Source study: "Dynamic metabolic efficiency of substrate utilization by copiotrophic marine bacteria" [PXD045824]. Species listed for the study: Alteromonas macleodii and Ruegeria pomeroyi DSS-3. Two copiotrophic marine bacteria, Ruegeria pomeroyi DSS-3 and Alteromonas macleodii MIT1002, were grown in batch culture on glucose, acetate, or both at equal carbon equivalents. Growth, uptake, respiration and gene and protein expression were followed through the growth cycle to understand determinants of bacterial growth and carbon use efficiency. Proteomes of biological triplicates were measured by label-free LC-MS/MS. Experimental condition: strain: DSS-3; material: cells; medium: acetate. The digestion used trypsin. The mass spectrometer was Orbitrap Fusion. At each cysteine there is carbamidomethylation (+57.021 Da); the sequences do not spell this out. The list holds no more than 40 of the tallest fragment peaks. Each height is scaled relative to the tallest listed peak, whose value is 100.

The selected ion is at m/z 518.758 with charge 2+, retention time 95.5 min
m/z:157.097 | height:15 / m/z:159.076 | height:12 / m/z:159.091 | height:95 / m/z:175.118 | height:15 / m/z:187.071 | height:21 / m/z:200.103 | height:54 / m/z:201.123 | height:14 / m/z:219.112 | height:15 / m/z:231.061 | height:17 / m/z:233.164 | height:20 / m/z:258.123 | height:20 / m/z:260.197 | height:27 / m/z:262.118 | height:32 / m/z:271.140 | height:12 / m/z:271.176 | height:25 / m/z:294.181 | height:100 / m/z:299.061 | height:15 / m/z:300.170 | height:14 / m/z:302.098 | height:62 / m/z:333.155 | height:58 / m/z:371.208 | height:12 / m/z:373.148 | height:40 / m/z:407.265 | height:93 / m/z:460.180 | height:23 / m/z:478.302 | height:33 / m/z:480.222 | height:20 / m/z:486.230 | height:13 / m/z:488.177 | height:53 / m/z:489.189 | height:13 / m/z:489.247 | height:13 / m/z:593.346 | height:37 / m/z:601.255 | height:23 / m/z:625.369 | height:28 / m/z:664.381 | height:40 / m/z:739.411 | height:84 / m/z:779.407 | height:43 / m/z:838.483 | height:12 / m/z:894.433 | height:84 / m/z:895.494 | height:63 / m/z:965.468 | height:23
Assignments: {"294.181": "y(2) +FK", "407.265": "y(3) +L", "593.346": "y(4) +W", "664.381": "y(5) +A", "779.407": "y(6) +D", "894.433": "y(7) +D", "965.468": "y(8) +A", "302.098": "int(ADD)", "371.208": "int(AWL)", "373.148": "int(DAW)", "488.177": "int(DDAW)", "159.091": "Imm-W"}
Peptide call: AADDAWLFK, 99%
Mods: none | Cleavages seen: 7 of 8 | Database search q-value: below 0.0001 | Protein match: Glutamine synthetase family protein (SPO1302, Q5LTW0) | Precursor neutral mass: 1035.501 Da | Order taken from the database: F8-K9
Looks chimeric with: AAGVNFAFIK (2+), giving b(3) 200.103, y(2) 260.197, y(4) 478.302, y(5) 625.369, y(6) 739.411, y(7) 838.483